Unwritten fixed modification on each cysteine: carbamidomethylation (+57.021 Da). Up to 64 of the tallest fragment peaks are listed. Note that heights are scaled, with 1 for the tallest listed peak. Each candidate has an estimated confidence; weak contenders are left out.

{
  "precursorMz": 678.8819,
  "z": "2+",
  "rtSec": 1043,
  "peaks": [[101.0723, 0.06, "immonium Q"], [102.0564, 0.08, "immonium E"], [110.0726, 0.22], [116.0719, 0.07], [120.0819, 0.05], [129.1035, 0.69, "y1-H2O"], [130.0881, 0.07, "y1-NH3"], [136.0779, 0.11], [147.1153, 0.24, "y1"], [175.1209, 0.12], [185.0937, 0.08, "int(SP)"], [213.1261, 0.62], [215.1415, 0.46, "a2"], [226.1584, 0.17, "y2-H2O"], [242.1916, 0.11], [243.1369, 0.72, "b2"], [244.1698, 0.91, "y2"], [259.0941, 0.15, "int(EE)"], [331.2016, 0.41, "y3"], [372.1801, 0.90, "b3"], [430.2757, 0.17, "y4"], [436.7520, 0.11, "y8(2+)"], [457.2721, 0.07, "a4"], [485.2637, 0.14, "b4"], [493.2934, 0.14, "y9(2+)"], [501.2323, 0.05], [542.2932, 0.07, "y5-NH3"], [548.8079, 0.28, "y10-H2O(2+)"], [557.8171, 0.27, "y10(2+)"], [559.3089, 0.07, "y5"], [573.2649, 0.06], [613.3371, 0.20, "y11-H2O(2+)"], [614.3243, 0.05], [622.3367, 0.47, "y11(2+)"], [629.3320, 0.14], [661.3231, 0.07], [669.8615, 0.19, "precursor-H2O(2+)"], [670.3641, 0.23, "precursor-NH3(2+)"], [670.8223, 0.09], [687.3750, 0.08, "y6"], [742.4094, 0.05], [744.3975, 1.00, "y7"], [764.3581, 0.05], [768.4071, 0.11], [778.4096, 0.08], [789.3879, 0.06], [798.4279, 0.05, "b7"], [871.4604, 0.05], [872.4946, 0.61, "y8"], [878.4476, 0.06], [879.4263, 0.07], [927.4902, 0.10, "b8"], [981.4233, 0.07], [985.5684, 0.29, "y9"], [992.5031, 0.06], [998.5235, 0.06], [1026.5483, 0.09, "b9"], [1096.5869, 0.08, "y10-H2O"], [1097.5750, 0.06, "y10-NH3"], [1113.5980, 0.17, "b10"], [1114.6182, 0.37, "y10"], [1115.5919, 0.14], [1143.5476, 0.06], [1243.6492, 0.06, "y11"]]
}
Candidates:
- IEELKGQEVSPK - high, 99%
Chemical formula: C59H101N15O21
Precursor mass error: +14.4 ppm
Bond coverage: 11 of 11
Neutral mass: 1355.749 Da
Specificity: one end was not made by the enzyme

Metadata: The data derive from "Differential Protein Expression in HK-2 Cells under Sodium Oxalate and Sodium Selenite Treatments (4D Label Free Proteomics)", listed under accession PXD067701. This sample is of Homo sapiens origin. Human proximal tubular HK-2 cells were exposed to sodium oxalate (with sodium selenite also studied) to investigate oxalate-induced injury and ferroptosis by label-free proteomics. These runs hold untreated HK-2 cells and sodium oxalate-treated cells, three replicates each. Sample details: strain: HK-2; material: cells. Digestion protease: trypsin. The mass spectrometer used was Q Exactive, with HCD as the fragmentation method.